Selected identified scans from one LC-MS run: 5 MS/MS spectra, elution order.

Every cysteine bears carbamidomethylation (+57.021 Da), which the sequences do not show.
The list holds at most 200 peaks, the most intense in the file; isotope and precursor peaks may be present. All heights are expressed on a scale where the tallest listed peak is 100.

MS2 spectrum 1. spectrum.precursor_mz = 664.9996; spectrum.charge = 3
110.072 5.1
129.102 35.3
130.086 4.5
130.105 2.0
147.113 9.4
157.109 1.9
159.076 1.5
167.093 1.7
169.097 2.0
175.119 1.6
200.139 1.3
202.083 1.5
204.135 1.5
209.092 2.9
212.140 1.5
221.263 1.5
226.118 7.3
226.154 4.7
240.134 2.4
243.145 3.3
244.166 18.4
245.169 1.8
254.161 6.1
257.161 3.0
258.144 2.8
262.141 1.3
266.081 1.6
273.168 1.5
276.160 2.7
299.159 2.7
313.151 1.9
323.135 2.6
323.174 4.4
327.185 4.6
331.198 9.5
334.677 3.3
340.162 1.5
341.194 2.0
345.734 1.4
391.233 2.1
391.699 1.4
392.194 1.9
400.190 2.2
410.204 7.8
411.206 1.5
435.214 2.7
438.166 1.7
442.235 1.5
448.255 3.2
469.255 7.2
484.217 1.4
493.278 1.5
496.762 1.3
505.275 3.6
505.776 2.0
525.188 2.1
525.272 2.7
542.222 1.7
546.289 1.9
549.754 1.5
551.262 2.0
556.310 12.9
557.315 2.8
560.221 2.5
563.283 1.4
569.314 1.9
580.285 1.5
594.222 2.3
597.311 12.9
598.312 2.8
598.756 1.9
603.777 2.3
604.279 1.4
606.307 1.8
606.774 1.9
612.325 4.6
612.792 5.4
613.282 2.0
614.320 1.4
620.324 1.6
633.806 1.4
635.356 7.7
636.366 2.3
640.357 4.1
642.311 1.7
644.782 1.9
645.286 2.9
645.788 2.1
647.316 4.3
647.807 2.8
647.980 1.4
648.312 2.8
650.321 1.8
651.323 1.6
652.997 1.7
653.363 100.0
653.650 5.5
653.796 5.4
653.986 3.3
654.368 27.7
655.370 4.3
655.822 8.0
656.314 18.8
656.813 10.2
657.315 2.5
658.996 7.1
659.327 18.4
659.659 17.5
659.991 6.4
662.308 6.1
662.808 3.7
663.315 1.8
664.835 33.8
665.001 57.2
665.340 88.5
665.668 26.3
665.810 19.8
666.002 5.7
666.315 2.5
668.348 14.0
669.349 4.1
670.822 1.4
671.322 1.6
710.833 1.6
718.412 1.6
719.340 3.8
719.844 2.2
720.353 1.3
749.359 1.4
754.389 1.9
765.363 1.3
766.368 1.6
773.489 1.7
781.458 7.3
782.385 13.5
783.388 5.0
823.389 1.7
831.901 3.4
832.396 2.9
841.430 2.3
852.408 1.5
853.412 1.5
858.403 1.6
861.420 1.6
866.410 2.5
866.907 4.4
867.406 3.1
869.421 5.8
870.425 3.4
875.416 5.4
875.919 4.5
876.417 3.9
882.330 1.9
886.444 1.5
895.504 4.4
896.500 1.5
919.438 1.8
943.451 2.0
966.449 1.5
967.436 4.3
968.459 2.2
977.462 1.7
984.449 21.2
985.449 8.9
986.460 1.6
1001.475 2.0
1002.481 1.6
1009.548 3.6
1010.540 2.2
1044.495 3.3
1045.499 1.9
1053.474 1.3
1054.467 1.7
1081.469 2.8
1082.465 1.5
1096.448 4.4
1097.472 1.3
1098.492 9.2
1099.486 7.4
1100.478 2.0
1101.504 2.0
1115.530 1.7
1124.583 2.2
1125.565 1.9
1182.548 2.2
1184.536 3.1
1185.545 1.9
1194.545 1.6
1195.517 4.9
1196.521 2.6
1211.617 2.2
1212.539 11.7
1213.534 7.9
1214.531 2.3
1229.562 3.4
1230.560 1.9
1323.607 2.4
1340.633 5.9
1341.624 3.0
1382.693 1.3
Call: RPSQQANSDNNKPPQSPK
Estimated confidence: secure, 99%
Modifications: none; From protein: Protein SSD1 (SSD1, P24276); Location: 563-580
Marked peaks:
y6	653.363
precursor 3+ iso1	665.340
precursor 3+	665.001
y1-H2O	129.102
precursor 3+ iso2	665.668
b9	984.449
y2	244.166
precursor-NH3 3+	659.327
precursor-NH3 3+ iso1	659.659
b6	668.348
b7	782.385
b5	597.311
y5	556.310
b11	1212.539
y3	331.198
y1	147.113
b10	1098.492
b9 iso1	985.449
b11 iso1	1213.534
internal PPQS	410.204
y6-H2O	635.356
internal PQ	226.118
y7	781.458
b4	469.255
precursor-H2O 3+	658.996
precursor-NH3 3+ iso2	659.991
b2	254.161
b12-NH3 2+	662.308
b12	1340.633
b8	869.421
precursor 3+ iso3	666.002
b16 2+	875.416
b7 iso1	783.388
b11-NH3	1195.517
y2-H2O	226.154
y6 2+	327.185
y1-NH3	130.086
b16 2+ iso1	875.919
internal PPQ	323.174
y8	895.504
b16-NH3 2+	866.907
b9-NH3	967.436
a6	640.357
b6 iso1	669.349
b16 2+ iso2	876.417
b13 2+	719.340
b12-NH3 2+ iso1	662.808
y9 2+	505.275
y9	1009.548
b15 2+	831.901
b8 iso1	870.425
b6 2+	334.677
internal NK	243.145
y8 2+	448.255
a11	1184.536
b16-NH3 2+ iso1	867.406
b15 2+ iso1	832.396
b5 iso1	598.312
y5 iso1	557.315
b10-NH3	1081.469
b5 2+	299.159
b8 2+	435.214
b11-NH3 iso1	1196.521
b16-H2O 2+	866.410
b12-NH3	1323.607
b11 iso2	1214.531
a8	841.430
y11	1211.617
b13 2+ iso1	719.844
y10	1124.583
y7 2+	391.233
y9 2+ iso1	505.776
b3	341.194
y1-H2O iso1	130.105
b11 2+	606.774
a11 iso1	1185.545
internal PSQ	313.151
a5	569.314
y11 2+	606.307
b12-NH3 2+ iso2	663.315
y2 iso1	245.169
b15-NH3 2+	823.389
y16-H2O 2+	861.420
b9 iso2	986.460
b13-NH3 2+	710.833
b12 2+ iso1	671.322
internal NS	202.083
b10 2+	549.754
b10-NH3 iso1	1082.465
y8 iso1	896.500
internal PPQS iso1	411.206
b9-H2O	966.449
b5-NH3	580.285
y4-NH3	442.235
b7 2+	391.699
b12 2+	670.822
b9-NH3 2+	484.217
y9-NH3 2+	496.762
b7-NH3	765.363

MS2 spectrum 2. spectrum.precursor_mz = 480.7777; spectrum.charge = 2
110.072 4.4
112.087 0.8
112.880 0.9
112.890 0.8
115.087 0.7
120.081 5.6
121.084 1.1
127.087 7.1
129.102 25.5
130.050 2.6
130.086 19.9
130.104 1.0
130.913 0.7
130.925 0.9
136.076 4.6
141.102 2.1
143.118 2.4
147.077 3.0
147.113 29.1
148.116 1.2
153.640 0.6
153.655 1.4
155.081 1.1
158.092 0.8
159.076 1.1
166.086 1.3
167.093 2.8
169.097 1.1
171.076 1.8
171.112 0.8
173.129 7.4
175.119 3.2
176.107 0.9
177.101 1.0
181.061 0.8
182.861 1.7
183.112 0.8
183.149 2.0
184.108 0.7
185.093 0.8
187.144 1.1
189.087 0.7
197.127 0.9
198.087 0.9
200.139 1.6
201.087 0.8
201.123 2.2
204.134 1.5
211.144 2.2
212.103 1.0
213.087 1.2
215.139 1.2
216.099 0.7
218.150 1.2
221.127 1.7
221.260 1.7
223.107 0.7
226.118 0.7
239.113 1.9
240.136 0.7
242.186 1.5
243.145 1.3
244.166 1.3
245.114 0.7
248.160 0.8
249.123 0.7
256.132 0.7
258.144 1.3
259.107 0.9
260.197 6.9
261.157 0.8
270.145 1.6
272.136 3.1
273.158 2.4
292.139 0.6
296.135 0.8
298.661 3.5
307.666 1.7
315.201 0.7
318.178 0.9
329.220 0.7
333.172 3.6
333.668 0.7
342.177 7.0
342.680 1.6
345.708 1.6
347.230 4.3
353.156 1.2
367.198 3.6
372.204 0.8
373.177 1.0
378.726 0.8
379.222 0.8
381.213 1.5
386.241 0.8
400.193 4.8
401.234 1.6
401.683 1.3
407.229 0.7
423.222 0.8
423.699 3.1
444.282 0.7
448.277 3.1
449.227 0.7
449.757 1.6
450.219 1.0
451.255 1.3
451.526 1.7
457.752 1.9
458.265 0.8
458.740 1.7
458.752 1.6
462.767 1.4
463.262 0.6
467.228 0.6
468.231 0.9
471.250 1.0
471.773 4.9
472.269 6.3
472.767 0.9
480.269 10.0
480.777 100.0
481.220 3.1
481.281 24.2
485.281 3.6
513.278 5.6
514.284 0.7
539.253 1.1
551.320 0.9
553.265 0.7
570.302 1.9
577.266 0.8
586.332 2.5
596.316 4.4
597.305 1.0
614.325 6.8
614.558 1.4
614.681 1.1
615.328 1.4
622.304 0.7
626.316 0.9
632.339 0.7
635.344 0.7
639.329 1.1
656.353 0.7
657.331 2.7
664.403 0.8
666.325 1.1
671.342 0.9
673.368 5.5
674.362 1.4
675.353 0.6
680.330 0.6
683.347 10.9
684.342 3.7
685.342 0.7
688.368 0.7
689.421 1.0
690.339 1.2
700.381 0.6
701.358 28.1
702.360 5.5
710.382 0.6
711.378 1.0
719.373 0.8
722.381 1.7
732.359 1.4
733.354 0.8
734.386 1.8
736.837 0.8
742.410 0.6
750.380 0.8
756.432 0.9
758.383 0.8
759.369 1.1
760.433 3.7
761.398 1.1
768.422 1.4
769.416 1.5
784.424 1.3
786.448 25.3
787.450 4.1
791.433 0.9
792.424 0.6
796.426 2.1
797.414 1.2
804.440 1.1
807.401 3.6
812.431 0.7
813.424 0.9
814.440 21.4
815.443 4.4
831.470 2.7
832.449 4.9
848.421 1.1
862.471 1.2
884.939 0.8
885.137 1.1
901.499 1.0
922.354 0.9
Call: RDQITSLK
Estimated confidence: secure, 99%
Modifications: none; From protein: Import motor subunit, mitochondrial (SSC1, P0CS90); Location: 589-596
Marked peaks:
precursor 2+	480.777
y1	147.113
b6	701.358
y1-H2O	129.102
a7	786.448
precursor 2+ iso1	481.281
b7	814.440
y1-NH3	130.086
b6-H2O	683.347
internal SL-CO	173.129
b6-H2O 2+	342.177
y2	260.197
b5	614.325
precursor-NH3 2+	472.269
b4	513.278
b6 iso1	702.360
precursor-H2O 2+	471.773
b3	400.193
b7 iso1	815.443
b5-H2O	596.316
y3	347.230
a7 iso1	787.450
a4	485.281
b5-H2O 2+	298.661
b2	272.136
y4	448.277
a5	586.332
internal SL	201.123
b7-H2O	796.426
internal TS-H2O	171.076
b5 2+	307.666
b6-H2O 2+ iso1	342.680
y2-H2O	242.186
b5 iso1	615.328
b7-NH3	797.414
y1 iso1	148.116
internal IT	215.139
internal IT-CO	187.144
y7	804.440
y6	689.421
y1-H2O iso1	130.104
internal IT-H2O	197.127
precursor-NH3 2+ iso1	472.767
R-NH3 immonium	112.087
internal SL-H2O	183.112
internal TS	189.087
b4 iso1	514.284
y3-H2O	329.220

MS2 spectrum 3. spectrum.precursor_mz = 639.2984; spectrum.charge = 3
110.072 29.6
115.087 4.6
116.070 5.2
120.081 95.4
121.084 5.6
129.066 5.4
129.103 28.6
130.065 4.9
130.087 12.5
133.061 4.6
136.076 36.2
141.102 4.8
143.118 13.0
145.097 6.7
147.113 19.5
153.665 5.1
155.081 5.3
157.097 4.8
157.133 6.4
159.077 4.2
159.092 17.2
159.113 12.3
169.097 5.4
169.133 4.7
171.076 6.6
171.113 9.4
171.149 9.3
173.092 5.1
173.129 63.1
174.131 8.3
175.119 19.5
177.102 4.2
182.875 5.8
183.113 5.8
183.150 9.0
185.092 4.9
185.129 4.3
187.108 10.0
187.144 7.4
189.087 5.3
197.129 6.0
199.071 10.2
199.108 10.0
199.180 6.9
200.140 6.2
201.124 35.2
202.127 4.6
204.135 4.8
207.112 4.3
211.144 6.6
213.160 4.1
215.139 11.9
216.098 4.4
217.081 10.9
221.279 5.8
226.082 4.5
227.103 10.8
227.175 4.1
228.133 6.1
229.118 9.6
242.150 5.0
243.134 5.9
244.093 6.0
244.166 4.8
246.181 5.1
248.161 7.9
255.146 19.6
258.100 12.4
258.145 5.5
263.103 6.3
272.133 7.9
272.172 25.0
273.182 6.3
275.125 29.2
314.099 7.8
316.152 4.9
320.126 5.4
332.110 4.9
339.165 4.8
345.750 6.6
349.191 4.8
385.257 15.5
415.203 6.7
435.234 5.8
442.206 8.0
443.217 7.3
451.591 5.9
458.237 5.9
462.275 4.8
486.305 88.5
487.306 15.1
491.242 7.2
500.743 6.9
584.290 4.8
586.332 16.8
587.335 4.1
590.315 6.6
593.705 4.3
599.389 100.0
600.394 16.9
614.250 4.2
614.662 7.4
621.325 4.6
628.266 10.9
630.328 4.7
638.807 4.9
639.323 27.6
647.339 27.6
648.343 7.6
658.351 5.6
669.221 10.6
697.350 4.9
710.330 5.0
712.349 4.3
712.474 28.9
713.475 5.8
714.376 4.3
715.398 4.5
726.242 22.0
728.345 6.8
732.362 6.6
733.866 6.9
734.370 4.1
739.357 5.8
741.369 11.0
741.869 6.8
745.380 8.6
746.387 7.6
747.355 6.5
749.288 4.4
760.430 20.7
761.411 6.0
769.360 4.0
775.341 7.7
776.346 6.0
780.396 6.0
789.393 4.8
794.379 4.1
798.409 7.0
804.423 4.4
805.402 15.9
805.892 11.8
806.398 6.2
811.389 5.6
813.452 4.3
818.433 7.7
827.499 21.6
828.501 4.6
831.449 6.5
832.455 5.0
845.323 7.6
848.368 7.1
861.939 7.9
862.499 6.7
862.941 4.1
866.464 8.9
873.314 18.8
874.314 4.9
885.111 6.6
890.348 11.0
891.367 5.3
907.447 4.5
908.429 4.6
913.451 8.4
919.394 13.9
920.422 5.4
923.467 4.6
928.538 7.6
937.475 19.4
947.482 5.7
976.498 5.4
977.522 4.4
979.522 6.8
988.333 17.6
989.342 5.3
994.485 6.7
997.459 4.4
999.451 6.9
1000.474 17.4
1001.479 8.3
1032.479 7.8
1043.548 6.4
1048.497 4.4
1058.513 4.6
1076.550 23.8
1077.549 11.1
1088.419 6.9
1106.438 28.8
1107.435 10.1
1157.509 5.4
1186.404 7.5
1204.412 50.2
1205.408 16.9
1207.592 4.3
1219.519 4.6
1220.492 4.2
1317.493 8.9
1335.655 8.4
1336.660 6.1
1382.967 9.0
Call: RDS(ph)TEGFDTDIITLPR
Estimated confidence: probable, 85%
Competing matches: RDST(ph)EGFDTDIITLPR - outside chance, 15%
The site of the modification is ambiguous.
Modifications: phosphorylation on S3; From protein: Fructose-1,6-bisphosphatase (FBP1, P09201); Location: 10-25
Marked peaks for the leading candidate:
y5	599.389
F immonium	120.081
y4	486.305
b10	1204.412
internal DI-CO	201.124
y6	712.474
b10-H3PO4	1106.438
y2	272.172
b6	726.242
y7	827.499
y2-NH3	255.146
y1	175.119
b7	873.314
b8	988.333
b10 iso1	1205.408
y5 iso1	600.394
y3	385.257
y4 iso1	487.306
internal IT	215.139
b8-H3PO4	890.348
b6-H3PO4	628.266
internal DT	217.081
b5	669.221
internal DT-H2O	199.071
b10-H3PO4 iso1	1107.435
internal DI	229.118
internal LP-CO	183.150
b11	1317.493
b4-H3PO4	442.206
b2	272.133
internal DTD-H2O	314.099
b7-H3PO4	775.341
a7	845.323
y8	928.538
b10-H2O	1186.404
internal IT-CO	187.144
internal II-CO	199.180
internal LP	211.144
internal FD	263.103
internal IT-H2O	197.129
b7-H3PO4 iso1	776.346
y6 iso1	713.475
F immonium iso1	121.084
internal GFD	320.126
internal DT-CO	189.087
b8 iso1	989.342
internal DTD	332.110
b7 iso1	874.314
b11-H3PO4	1219.519
internal DI-CO iso1	202.127
y7 iso1	828.501
b10-H2O 2+	593.705
internal II	227.175

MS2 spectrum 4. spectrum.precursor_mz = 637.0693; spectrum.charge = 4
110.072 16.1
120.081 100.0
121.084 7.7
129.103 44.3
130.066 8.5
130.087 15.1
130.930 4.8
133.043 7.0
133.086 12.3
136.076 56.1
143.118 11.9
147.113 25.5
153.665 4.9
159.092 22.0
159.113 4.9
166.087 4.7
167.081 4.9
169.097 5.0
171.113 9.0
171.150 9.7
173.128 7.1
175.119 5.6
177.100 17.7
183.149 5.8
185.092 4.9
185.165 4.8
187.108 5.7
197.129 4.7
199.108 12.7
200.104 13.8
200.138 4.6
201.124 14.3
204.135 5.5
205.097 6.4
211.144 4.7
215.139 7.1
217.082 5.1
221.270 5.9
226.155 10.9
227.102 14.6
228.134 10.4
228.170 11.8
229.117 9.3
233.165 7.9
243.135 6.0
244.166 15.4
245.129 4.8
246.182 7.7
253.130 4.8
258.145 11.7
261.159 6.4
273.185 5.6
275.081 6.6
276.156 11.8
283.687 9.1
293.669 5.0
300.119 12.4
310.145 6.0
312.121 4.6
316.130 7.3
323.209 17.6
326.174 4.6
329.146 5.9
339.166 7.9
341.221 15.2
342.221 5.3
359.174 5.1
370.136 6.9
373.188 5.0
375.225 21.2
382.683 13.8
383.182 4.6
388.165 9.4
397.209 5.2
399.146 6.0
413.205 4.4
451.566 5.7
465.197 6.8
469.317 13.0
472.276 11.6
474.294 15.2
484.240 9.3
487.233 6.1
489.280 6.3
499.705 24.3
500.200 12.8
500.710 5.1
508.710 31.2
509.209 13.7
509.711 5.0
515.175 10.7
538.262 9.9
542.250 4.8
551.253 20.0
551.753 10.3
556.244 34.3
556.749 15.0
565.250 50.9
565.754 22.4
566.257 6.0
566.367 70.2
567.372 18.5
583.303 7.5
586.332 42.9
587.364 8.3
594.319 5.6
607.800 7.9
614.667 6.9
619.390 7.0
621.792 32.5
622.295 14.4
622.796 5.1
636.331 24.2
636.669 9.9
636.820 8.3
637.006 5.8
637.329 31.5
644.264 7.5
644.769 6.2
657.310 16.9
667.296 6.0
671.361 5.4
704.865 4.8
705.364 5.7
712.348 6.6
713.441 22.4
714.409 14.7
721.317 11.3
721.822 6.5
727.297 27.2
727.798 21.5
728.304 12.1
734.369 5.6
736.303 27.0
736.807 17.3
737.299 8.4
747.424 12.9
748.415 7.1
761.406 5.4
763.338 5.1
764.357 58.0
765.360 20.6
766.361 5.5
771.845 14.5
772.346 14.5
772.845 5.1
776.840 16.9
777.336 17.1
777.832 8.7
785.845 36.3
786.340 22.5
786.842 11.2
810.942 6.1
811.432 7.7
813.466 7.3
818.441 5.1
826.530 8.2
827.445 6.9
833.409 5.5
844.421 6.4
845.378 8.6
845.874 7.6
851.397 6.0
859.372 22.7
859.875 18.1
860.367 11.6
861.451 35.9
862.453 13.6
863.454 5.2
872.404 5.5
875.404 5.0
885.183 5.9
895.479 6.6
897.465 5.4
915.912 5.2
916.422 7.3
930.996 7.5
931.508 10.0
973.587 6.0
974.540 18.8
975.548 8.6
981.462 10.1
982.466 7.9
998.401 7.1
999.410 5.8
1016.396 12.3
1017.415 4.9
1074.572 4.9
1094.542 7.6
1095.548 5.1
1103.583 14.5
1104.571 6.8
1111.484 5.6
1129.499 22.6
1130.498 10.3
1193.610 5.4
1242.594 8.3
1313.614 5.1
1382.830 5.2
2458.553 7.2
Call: KGDSHSEMGSLIAQELNCIVVEK selected as M+1
Estimated confidence: secure, 99%
Modifications: only the fixed ones; From protein: ATP-dependent (S)-NAD(P)H-hydrate dehydratase (NNR2, P36059); Location: 196-218
Marked peaks:
b11 2+	565.250
y1-H2O	129.103
y7	861.451
b11-H2O 2+	556.244
b12 2+	621.792
b10 2+	508.710
y1	147.113
b10-H2O 2+	499.705
b11	1129.499
b11 2+ iso1	565.754
y3	375.225
y8	974.540
b13 2+	657.310
H immonium	110.072
y4	474.294
y1-NH3	130.087
b11-H2O 2+ iso1	556.749
y9	1103.583
b12 2+ iso1	622.295
b10 2+ iso1	509.209
y7 iso1	862.453
b10-NH3 2+	500.200
b10	1016.396
y2	276.156
y2-H2O	258.145
b11 iso1	1130.498
internal LNC	388.165
y8 iso1	975.548
y2-NH3 2+	130.066
b12	1242.594
precursor 4+	636.820
y10-NH3 2+	607.800
b10-H2O	998.401
C(cam) immonium	133.043
b9 2+	465.197
b14-H2O 2+	712.348
y7-NH3	844.421
internal NCIV	487.233
b11 2+ iso2	566.257
internal AQE	329.146
b10-H2O iso1	999.410
b11-H2O	1111.484
b16-H2O 2+	833.409
y7 iso2	863.454
b13	1313.614
b12 2+ iso2	622.796
b10 2+ iso2	509.711
b2-NH3	169.097

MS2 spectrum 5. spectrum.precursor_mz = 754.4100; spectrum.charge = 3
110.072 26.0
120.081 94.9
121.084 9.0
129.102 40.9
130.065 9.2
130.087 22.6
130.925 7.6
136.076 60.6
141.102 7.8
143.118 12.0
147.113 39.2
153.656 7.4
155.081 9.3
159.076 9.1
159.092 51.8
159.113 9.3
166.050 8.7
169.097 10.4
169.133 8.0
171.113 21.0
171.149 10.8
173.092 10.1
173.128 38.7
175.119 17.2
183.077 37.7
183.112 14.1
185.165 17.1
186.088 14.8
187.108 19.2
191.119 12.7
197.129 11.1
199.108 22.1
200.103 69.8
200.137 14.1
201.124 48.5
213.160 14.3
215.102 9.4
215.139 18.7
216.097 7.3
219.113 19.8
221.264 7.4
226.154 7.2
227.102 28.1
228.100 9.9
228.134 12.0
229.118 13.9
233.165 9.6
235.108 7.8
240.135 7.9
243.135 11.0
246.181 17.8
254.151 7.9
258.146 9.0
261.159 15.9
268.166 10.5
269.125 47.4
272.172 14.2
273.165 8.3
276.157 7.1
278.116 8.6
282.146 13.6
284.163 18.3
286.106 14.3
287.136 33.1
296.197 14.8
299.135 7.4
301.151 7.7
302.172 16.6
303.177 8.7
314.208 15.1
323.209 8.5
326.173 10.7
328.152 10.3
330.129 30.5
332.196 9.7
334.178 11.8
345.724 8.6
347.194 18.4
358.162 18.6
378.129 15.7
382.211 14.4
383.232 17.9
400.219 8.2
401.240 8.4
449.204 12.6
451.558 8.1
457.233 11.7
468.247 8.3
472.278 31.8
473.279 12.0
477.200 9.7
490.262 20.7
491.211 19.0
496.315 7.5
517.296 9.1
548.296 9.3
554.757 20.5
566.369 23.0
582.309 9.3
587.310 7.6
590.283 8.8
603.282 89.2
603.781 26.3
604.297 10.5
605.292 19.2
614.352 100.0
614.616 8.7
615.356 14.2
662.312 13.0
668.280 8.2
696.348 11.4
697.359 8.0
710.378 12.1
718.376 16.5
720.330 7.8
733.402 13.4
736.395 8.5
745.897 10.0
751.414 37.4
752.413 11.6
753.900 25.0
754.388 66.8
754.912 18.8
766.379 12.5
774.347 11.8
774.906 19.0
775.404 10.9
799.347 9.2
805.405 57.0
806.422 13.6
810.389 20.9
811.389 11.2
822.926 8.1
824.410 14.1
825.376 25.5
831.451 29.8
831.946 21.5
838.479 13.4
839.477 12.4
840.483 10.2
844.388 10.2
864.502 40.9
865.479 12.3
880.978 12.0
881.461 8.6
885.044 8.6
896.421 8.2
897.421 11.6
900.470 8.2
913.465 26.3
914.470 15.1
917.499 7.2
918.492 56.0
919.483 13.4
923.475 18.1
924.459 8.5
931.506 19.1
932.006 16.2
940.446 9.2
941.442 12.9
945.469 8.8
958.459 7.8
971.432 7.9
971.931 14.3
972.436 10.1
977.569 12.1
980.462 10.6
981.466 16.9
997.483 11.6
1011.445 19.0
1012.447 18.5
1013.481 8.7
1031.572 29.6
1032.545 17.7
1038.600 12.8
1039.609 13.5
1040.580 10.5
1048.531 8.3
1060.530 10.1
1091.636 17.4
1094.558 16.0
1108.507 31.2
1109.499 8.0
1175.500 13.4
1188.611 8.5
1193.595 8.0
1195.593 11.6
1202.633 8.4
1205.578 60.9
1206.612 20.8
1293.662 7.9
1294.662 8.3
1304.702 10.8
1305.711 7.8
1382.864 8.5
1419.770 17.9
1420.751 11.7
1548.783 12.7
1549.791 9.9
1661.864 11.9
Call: AQSITVLEDVNNILHPAVAEK
Estimated confidence: secure, 99%
Modifications: none; From protein: Clustered mitochondria protein 1 (CLU1, Q03690); Location: 1002-1022
Marked peaks:
y6	614.352
b2	200.103
b3-H2O	269.125
y1-H2O	129.102
y8	864.502
y1	147.113
b2-NH3	183.077
y7	751.414
b3	287.136
y15 2+	831.451
y19 2+	1031.572
H immonium	110.072
y1-NH3	130.087
y15 2+ iso1	831.946
y17 2+	931.506
y14 2+	774.906
internal LED	358.162
y3	347.194
internal SIT-H2O	284.163
y13	1419.770
y10	1091.636
internal SIT	302.172
y17 2+ iso1	932.006
internal ITV	314.208
internal ITV-H2O	296.197
b4-H2O	382.211
y6 iso1	615.356
y7-H2O	733.402
y14	1548.783
y14-NH3 2+	766.379
y9	977.569
y13 2+	710.378
y16 2+	880.978
y15	1661.864
internal VLED	457.233
y7 iso1	752.413
y14 2+ iso1	775.404
internal PAV	268.166
y14 iso1	1549.791
b9-NH3	940.446
y5	517.296
y2-H2O	258.146
internal SITV	401.240
internal PAVAE	468.247
b4	400.219
y15-NH3 2+	822.926
y2	276.157

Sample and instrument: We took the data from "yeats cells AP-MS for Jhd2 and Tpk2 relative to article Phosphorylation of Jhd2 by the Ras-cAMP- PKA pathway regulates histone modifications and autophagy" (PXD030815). The sample was sourced from Saccharomyces cerevisiae. The study asks how glucose availability, via the Ras-cAMP-PKA pathway, regulates histone H3K4 trimethylation through phosphorylation of the demethylase Jhd2 by the PKA subunit Tpk2. Affinity purification-mass spectrometry of tagged Jhd2 and Tpk2 from yeast was used to find interacting proteins and to map Jhd2 phosphorylation sites (S321, S340). Digestion of the proteins employed trypsin. Data were collected with HCD fragmentation on Q Exactive HF.